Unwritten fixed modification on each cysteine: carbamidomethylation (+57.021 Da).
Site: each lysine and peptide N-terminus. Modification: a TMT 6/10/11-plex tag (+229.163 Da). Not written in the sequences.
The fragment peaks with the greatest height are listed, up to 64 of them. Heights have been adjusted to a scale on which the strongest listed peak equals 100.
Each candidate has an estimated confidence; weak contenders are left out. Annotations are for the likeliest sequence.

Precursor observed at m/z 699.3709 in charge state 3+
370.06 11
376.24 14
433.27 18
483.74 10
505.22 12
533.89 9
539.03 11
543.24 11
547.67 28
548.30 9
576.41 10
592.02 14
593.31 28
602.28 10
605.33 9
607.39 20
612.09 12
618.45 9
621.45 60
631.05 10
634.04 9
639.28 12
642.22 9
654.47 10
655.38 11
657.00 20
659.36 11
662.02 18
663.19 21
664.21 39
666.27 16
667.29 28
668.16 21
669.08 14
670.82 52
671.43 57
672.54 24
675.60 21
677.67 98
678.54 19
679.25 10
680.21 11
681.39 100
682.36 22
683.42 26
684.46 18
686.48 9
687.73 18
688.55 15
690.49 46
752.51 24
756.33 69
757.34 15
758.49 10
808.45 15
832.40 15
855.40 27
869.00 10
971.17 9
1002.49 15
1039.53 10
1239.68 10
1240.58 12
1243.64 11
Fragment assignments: 376.24 (y(1)+ +K), 433.27 (y(2)+ +G), 593.31 (y(3)+ +C), 756.33 (y(4)+ +Y), 855.40 (y(5)+ +V), 1002.49 (y(6)+ +F), 808.45 (b(6)+), 483.74 (b(8)++ +TG), 547.67 (b(9)++ +Q), 621.45 (b(10)++ +F), 670.82 (b(11)++ +V), 752.51 (b(12)++ +Y), 832.40 (b(13)++ +C), 662.02 (b(11)-H2O++), 757.34 (y(4)+ isotope)
First choice: AAEGIHTGQFVYCGK
Confidence: firm
Competing matches: nothing close
Mods: only the fixed ones
Precursor mass error: -0.8 ppm
Share of listed intensity explained: 30%
Bond coverage: 8 of 14
Observed mass: 2095.091 Da
Peptide ends: one end was not made by the enzyme

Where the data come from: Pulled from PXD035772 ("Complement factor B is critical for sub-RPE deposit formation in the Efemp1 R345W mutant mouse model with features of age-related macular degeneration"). The biological source of the sample is Mus musculus. Proteins were digested with trypsin. Fragmentation by CID; spectra measured on Orbitrap Fusion Lumos. Fragment tolerance: 0.5 m/z.